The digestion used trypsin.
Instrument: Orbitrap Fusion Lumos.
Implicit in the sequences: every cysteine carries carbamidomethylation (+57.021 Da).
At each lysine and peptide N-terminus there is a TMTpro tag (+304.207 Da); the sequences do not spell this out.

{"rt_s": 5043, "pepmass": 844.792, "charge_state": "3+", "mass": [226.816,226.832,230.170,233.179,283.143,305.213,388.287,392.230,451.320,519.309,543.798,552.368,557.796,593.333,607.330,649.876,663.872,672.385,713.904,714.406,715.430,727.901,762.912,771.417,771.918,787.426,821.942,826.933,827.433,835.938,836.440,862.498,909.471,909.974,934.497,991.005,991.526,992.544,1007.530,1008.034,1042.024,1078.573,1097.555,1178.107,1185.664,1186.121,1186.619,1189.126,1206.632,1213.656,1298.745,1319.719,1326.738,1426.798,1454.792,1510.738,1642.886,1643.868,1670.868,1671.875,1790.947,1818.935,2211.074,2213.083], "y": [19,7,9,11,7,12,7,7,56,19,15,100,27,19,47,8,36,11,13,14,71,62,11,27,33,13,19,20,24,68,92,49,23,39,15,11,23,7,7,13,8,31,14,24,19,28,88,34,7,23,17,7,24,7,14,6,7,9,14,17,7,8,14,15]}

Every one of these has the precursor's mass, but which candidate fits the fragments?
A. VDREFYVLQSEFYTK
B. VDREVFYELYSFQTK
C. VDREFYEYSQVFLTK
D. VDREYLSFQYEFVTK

Selected: A, VDREFYVLQSEFYTK.

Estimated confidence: 99%
Peak annotations: 305.213 tag ion; 451.320 y1+; 519.309 b2+; 552.368 y2+; 557.796 b6++; 607.330 b7++; 663.872 b8++; 715.430 y3+; 727.901 b9++; 771.417 b10++; 771.918 b10++ isotope; 787.426 b4-NH3+; 826.933 b11-H2O++; 827.433 b11-NH3++; 835.938 b11++; 836.440 b11++ isotope; 862.498 y4+; 909.471 b12++; 909.974 b12++ isotope; 934.497 b5-NH3+; 991.005 b13++; 1007.530 y13++; 1008.034 y13++ isotope; 1078.573 y6+; 1097.555 b6-NH3+; 1185.664 a7+; 1206.632 y7+; 1213.656 b7+; 1298.745 a8+; 1319.719 y8+; 1326.738 b8+; 1426.798 a9+; 1454.792 b9+; 1670.868 b11+; 1671.875 b11+ isotope